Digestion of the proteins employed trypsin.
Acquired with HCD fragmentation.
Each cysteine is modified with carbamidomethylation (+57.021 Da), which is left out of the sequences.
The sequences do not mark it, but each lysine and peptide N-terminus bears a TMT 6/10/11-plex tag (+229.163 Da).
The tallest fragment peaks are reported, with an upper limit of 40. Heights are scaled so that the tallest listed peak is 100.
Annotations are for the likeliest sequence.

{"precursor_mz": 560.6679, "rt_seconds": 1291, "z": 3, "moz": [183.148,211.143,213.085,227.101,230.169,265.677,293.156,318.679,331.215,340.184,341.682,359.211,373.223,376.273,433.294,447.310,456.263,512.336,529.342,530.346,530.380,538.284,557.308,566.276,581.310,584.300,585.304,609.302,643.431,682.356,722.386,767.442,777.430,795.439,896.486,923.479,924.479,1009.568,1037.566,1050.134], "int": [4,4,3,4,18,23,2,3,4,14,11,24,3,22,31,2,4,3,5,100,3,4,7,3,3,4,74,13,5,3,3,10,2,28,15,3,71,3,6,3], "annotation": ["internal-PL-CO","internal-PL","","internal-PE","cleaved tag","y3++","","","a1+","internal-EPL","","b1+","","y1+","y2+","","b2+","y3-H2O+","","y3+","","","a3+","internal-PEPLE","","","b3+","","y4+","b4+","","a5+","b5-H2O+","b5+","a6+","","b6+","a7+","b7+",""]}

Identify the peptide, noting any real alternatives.
EPEPLEILPGK, 99%